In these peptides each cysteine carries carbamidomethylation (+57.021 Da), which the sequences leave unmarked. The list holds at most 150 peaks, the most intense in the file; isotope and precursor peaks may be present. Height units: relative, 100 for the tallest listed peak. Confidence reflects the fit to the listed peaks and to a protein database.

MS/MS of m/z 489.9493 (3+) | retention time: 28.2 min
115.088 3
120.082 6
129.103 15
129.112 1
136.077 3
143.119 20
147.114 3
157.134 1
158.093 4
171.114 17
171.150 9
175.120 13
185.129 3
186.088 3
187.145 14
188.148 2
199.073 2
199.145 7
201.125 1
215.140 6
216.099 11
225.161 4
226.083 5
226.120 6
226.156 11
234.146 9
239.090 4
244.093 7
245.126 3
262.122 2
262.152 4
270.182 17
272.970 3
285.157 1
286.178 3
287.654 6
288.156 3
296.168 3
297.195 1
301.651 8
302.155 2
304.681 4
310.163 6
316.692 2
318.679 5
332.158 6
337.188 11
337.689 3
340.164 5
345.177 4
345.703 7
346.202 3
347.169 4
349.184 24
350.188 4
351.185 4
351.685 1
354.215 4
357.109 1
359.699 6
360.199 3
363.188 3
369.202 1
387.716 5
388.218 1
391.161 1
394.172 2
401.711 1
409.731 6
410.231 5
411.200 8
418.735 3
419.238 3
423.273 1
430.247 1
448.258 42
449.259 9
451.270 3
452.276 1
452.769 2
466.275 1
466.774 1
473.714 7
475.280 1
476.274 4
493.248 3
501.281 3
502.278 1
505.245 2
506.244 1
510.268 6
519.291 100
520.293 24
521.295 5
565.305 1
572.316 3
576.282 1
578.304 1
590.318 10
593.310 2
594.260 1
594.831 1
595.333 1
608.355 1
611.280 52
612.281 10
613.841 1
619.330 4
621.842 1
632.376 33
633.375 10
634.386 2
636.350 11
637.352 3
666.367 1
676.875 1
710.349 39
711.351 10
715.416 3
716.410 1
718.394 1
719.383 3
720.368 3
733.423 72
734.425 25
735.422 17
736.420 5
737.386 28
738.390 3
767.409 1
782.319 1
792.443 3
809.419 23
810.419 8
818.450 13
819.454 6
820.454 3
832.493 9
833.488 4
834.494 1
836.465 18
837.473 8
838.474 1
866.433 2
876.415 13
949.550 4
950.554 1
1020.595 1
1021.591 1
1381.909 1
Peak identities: 143.119 internal AV-28, 157.134 internal IA-28, 158.093 y1-17, 171.114 internal AV, 175.120 y1, 185.129 internal IA, 186.088 internal NA, 187.145 internal TI-28, 188.148 internal TI-28 13C, 201.125 internal VT, 215.140 internal TI, 226.120 internal PQ, 226.156 b2, 245.126 y2-17, 262.152 y2, 285.157 internal NAV, 286.178 internal TIA, 310.163 b6-17^2, 316.692 y6^2, 318.679 b6^2, 332.158 y3-17, 340.164 internal PQN, 345.177 internal AVSS, 349.184 y3, 350.188 y3 13C, 354.215 internal KPQ, 359.699 b7-17^2, 360.199 b7-17^2 13C, 409.731 b8-18^2, 410.231 b8-18^2 13C, 411.200 internal PQNA, 418.735 b8^2, 419.238 b8^2 13C, 423.273 a4, 430.247 y4-18, 448.258 y4, 449.259 y4 13C, 451.270 b4, 452.276 b4 13C, 466.275 b9-18^2, 466.774 b9-18^2 13C, 475.280 b9^2, 501.281 y5-18, 510.268 internal PQNAV, 519.291 y5, 520.293 y5 13C, 521.295 y5 13C2, 595.333 b12-17^2, 608.355 a6, 621.842 y12^2, 632.376 y6, 633.375 y6 13C, 636.350 b6, 637.352 b6 13C, 715.416 y7-18, 718.394 b7-17, 733.423 y7, 734.425 prec^2, 818.450 b8-18, 819.454 b8-18 13C, 820.454 b8-18 13C2, 832.493 y8, 836.465 b8, 837.473 b8 13C, 838.474 b8 13C2, 949.550 b9, 950.554 b9 13C, 1020.595 b10, 1021.591 b10 13C
Peptide call: PKPQNAVTIAVSSR
P(correct): 98%
PTMs: none | Molecular formula: C63H110N20O20 | Calculated monoisotopic mass: 1466.8205 Da | Mass error: +3.8 ppm | Share of listed intensity explained: 58% | Bond coverage: 10 of 13 | Protein: Cytosolic 5'-nucleotidase 1A (NT5C1A, Q9BXI3) | Location: 46-59 | Taxon: Homo sapiens | Residues the ladder does not order: P1-K2, P3-Q4, N5-A6

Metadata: Source organism: Homo sapiens. These are HCD spectra.